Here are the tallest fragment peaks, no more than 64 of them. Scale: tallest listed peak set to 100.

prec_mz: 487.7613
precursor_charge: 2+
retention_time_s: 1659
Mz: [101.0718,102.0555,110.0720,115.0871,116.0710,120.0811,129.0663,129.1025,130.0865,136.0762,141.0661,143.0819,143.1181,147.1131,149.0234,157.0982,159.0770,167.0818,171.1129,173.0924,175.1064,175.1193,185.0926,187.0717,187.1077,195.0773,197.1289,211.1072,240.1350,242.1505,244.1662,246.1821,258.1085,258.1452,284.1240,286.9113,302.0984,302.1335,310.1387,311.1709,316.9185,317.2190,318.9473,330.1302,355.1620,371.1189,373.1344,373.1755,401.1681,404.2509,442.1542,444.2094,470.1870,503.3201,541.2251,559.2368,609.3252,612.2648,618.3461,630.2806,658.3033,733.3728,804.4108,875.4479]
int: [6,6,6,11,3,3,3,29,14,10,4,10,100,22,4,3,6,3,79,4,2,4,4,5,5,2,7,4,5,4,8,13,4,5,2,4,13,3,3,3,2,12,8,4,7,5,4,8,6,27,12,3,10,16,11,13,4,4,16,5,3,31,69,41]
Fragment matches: 147.1131 y1 +K, 246.1821 y2 +V, 317.2190 y3 +A, 404.2509 y4 +S, 503.3201 y5 +V, 618.3461 y6 +D, 733.3728 y7 +D, 804.4108 y8 +A, 875.4479 y9 +A, 171.1129 b2 +VA, 242.1505 b3 +A, 658.3033 b7, 129.1025 y1-H2O, 130.0865 y1-NH3, 143.1181 a2, 115.0871 AA-CO internal, 141.0661 SA-H2O internal, 143.0819 AA internal, 159.0770 SA internal, 187.0717 AD internal, 187.1077 VS internal, 240.1350 VSA-H2O internal, 258.1085 AAD internal, 258.1452 VSA internal, 284.1240 DVS-H2O internal, 302.0984 ADD internal, 302.1335 DVS internal, 330.1302 DDV internal, 373.1344 AADD internal, 401.1681 ADDV internal
Top candidate: VAADDVSAVK (near certain)
Modified residues: none
Monoisotopic mass: 973.5080 Da
Intensity explained: 75%
Protein: Bacchus (Bacc, Q9VQF7)
Species: Drosophila melanogaster
Observed mass: 973.508 Da
Residues whose order the peaks leave open: none

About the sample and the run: Material from Drosophila melanogaster was analysed. The protein sample was treated with trypsin for digestion. The mass spectrometer used was Q Exactive, with HCD as the fragmentation method.